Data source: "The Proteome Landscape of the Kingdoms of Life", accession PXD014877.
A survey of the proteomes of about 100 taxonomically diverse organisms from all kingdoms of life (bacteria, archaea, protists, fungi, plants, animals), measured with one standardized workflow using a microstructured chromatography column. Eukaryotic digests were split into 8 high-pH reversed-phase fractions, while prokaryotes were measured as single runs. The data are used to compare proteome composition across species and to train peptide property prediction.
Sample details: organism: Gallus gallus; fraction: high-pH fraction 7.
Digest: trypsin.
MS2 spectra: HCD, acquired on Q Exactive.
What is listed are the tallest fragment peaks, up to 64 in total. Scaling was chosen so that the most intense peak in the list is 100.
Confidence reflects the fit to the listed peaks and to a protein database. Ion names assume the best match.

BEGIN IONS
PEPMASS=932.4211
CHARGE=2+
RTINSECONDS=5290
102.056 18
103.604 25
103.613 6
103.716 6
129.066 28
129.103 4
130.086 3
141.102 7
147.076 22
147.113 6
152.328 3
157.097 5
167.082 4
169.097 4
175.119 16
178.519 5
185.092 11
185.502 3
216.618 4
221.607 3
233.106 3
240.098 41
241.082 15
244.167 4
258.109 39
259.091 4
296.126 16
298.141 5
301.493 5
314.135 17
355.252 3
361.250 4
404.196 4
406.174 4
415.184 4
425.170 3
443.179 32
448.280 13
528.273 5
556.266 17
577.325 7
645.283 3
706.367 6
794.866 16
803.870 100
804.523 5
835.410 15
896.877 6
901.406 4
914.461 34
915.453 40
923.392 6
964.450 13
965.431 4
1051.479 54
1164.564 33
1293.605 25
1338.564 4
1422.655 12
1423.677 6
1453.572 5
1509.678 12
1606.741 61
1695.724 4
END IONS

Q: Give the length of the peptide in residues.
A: It has 16 residues.

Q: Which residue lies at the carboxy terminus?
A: Lysine, written K.

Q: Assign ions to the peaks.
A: 147.113 (y1 +K) | 361.250 (y3 +TL) | 448.280 (y4 +S) | 577.325 (y5 +E) | 706.367 (y6 +E) | 835.410 (y7 +E) | 964.450 (y8 +E) | 1051.479 (y9 +S) | 1164.564 (y10 +L) | 1293.605 (y11 +E) | 1422.655 (y12 +E) | 1509.678 (y13 +S) | 1606.741 (y14 +P) | 803.870 (y14^2+) | 258.109 (b2 +EQ) | 129.103 (y1-H2O) | 130.086 (y1-NH3) | 794.866 (y14-H2O^2+) | 240.098 (b2-H2O) | 241.082 (b2-NH3) | 425.170 (b4-NH3) | 102.056 (a1) | 157.097 (PS-CO internal) | 167.082 (PS-H2O internal) | 185.092 (PS internal) | 259.091 (EE internal) | 296.126 (PSE-H2O internal) | 314.135 (PSE internal) | 443.179 (PSEE internal) | 556.266 (PSEEL internal)

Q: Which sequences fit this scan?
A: EQPSEELSEEEESTLK 0.99

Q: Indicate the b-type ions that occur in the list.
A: b2.

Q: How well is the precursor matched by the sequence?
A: The error is +0.4 ppm relative to the theoretical m/z of 932.4207.